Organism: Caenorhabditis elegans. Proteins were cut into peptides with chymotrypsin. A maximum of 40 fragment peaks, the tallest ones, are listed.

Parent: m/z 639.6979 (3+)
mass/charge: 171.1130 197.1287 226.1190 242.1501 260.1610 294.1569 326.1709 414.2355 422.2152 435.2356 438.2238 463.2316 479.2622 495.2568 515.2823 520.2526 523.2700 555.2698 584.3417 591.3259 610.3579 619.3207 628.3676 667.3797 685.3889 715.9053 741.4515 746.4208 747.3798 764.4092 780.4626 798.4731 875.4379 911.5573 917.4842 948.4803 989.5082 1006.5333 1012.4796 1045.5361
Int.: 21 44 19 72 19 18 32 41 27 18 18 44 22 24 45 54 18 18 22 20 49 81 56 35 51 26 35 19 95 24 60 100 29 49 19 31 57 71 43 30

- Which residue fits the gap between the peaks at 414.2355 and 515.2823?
  Taking the difference yields 101.0468, in agreement with threonine (T), residue mass 101.0477.

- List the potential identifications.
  {"GLDKTIIGLPVEHGVQQL": "firm, 99%"}

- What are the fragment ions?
  y2 260.1610 | y9 1006.5333 | b2 171.1130 | b4 414.2355 | b5 515.2823 | b6 628.3676 | b7 741.4515 | b8 798.4731 | b9 911.5573 | b14^2 715.9053 | y2-H2O 242.1501 | y9-NH3 989.5082 | y9-NH3^2 495.2568 | b6-H2O 610.3579 | b8-H2O 780.4626 | internal PV 197.1287 | internal HGV 294.1569 | internal PVE 326.1709 | internal HGVQ 422.2152 | internal PVEH 463.2316 | internal PVEHG 520.2526 | internal PVEHGV 619.3207

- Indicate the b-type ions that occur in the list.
  b2, b4, b5, b6, b7, b8, b9 and b14.